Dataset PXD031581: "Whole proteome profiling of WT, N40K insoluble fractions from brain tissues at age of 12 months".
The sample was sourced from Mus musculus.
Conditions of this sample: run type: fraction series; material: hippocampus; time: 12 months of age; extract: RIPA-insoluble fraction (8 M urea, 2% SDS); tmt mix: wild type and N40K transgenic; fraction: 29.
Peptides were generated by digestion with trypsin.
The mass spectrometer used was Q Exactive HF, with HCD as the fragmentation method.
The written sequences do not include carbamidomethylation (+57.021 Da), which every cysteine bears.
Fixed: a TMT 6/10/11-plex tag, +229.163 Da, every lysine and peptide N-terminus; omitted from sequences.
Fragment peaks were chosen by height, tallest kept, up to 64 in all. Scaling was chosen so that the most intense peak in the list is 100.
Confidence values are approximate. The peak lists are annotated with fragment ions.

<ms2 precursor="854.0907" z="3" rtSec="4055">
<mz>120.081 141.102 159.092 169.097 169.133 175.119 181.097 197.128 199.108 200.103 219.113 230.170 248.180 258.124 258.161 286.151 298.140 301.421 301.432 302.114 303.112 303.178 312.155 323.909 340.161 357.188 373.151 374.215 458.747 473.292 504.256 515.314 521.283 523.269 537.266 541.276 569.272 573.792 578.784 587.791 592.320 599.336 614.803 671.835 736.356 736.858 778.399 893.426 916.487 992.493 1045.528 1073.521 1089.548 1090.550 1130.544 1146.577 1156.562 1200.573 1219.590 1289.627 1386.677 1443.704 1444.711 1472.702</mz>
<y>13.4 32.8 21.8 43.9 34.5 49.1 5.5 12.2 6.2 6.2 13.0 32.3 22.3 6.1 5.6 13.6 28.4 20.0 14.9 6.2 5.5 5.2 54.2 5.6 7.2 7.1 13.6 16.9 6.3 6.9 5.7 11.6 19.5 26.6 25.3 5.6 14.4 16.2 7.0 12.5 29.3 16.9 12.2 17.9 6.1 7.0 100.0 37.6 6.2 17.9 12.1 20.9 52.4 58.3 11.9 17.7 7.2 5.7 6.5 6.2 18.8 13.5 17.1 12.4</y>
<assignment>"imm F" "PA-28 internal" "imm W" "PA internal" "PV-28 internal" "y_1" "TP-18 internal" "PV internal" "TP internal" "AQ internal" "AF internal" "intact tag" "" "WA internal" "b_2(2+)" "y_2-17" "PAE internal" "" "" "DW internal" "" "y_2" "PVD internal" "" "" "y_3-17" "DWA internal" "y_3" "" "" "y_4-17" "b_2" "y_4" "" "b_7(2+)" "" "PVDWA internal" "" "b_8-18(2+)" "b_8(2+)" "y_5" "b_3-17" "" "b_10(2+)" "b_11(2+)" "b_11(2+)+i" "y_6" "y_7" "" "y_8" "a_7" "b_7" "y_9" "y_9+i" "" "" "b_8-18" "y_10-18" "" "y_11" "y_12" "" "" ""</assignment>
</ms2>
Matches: {"ERTPCAETPAEPVDWAFAQR": "99%"}
Theoretical neutral mass: 2559.2379 Da
Explained intensity: 80%
Bond coverage: 14 of 19
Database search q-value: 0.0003
Source protein: Kinesin-like protein KIF1A (Kif1a, P33173)
Residues: 605-624
Taxon: Mus musculus
Order not fixed by the main ion series: E1-R2, T3-E7